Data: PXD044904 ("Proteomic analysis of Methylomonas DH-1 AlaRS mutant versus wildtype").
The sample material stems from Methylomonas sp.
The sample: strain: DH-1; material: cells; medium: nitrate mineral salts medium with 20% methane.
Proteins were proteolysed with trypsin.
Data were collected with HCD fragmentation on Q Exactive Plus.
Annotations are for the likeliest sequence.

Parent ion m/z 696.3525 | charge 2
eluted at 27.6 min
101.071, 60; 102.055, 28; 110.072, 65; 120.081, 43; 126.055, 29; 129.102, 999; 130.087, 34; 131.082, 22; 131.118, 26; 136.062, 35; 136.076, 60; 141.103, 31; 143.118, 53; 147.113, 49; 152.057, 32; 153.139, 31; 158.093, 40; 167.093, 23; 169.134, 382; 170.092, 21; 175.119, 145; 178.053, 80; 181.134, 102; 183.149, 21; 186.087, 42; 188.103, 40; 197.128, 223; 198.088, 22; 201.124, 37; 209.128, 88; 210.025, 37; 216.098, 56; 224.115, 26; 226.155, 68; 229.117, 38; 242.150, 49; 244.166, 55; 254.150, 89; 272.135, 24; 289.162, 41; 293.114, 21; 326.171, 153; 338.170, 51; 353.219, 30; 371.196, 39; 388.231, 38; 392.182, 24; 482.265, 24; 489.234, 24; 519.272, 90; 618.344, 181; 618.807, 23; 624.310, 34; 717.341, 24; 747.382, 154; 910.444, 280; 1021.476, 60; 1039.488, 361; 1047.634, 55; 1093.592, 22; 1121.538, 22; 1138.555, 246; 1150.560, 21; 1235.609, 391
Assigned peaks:
y1+ +R: 175.119
y2+ +N: 289.162
y3+ +V: 388.231
y4+ +M: 519.272
y5+ +V: 618.344
y6+ +E: 747.382
y7+ +Y: 910.444
y8+ +E: 1039.488
y9+ +V: 1138.555
y10+ +P: 1235.609
b2+ +(+57.02)-VP: 254.150
b3+ +V: 353.219
b4+ +E: 482.265
y1-NH3+: 158.093
y2-NH3+: 272.135
y8-H2O+: 1021.476
y9-NH3+: 1121.538
a1+: 129.102
a2+: 226.155
int PV-CO: 169.134
int PV: 197.128
int VE-CO: 201.124
int VE: 229.117
int EY: 293.114
int PVE: 326.171
int VEY: 392.182
int PVEY: 489.234
int PVEYEV: 717.341
imm(E): 102.055
imm(Y): 136.076
Candidate: (+57.02)-VPVEYEVMVNR
Posterior probability: 90%
Modifications: carbamidomethylation on the N-terminus; Molecular formula: C61H98N16O19S; Calculated monoisotopic mass: 1390.6915 Da; Mass error: -0.7 ppm; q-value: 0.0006; Source protein: PEP-CTERM system TPR-repeat protein PrsT (A1356_02575, A0AA91I375); Residues: 279-289; Observed mass: 1390.690 Da